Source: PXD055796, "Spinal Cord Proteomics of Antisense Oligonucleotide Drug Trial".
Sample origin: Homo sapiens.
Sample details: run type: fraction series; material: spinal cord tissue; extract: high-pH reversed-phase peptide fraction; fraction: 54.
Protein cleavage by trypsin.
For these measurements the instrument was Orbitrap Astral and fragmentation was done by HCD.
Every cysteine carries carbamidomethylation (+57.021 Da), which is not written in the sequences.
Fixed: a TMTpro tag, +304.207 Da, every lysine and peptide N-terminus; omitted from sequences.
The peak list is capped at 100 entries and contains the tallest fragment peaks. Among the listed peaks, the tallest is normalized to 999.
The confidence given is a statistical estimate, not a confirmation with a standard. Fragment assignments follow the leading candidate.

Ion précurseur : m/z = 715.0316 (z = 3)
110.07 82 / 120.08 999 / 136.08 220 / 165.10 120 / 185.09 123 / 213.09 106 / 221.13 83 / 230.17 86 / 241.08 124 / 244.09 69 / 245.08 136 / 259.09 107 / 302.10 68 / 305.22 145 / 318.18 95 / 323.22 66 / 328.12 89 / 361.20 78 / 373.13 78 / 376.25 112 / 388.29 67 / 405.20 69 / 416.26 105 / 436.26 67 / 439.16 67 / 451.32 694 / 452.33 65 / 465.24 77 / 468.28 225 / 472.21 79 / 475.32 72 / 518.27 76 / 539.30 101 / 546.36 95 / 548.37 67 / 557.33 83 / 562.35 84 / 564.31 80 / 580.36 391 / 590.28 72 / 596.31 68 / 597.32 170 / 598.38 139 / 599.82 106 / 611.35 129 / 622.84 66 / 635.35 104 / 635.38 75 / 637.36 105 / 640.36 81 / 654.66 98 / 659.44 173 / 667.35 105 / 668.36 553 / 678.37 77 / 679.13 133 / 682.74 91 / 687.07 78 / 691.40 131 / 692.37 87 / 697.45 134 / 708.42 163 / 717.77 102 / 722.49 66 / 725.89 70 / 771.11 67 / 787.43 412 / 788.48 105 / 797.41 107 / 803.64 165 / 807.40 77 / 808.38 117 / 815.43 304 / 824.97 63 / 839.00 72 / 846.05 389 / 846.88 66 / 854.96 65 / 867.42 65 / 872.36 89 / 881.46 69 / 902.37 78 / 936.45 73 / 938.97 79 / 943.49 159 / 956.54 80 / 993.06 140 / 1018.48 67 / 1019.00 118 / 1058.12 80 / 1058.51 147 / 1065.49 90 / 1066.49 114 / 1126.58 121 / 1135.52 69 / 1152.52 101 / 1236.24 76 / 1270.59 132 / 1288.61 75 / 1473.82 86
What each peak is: immonium F (120.08) | immonium Y (136.08) | internal QDE (373.13) | y1+ (451.32) | b1+ (468.28) | y2-H2O+ (562.35) | y2+ (580.36) | b2+ (597.32) | a3+ (640.36) | b3+ (668.36) | y3-NH3+ (691.40) | y3+ (708.42) | a4+ (787.43) | b4-H2O+ (797.41) | b4+ (815.43) | b5+ (943.49) | y5+ (956.54) | b6+ (1058.51) | b8-H2O+ (1270.59) | b8+ (1288.61)
Proposed peptide: YEAFQDETFQEK
Probability correct: 0.99
Alternatives: none found
Molecular formula: C85[13C]14H145N17[15N]4O31
Bonds covered: 11 of 11
From protein: Hephaestin (HEPH, Q9BQS7)
Location: 433-444
Observed mass: 2142.073 Da